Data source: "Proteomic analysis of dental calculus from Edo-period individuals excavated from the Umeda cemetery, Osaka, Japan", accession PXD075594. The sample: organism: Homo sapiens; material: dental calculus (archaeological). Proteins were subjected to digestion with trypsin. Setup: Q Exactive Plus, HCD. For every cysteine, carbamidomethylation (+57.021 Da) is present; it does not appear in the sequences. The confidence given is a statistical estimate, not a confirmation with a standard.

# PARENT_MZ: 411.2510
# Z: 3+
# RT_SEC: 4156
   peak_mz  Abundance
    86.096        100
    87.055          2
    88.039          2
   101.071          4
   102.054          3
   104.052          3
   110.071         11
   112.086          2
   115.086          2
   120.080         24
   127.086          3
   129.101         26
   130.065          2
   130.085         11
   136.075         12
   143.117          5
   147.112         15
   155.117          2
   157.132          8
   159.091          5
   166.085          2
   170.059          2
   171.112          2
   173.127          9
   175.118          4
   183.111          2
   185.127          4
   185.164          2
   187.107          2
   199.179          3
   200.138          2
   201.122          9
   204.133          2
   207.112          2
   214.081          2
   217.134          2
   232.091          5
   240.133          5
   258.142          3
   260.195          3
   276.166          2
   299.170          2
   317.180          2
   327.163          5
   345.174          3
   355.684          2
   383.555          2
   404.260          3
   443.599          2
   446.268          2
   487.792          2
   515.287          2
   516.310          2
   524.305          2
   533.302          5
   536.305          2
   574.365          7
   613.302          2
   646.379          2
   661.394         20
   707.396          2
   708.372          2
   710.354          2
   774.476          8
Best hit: LSGSLLSGITRK [confident, 99%]
PTMs: none | Chemical formula: C53H98N16O17 | Calculated mass: 1230.7296 Da | Precursor error: +1.3 ppm | Precursor neutral mass: 1230.731 Da | Residues the ladder does not order: L1-S2, G8-I9, T10-R11
Identified fragments:
| m/z | ion |
|---|---|
| 86.096 | imm(L/I) |
| 112.086 | imm(R-NH3) |
| 129.101 | y1-H2O |
| 130.085 | y1-NH3 |
| 143.117 | internal-GI-CO |
| 147.112 | y1 |
| 171.112 | internal-GI |
| 173.127 | a2 |
| 183.111 | b2-H2O |
| 201.122 | b2 |
| 214.081 | internal-SGS-H2O |
| 232.091 | internal-SGS |
| 240.133 | b3-H2O |
| 258.142 | b3 |
| 317.180 | a4 |
| 327.163 | b4-H2O |
| 345.174 | b4 |
| 404.260 | y3 |
| 516.310 | y10++ |
| 574.365 | y5 |
| 661.394 | y6 |
| 774.476 | y7 |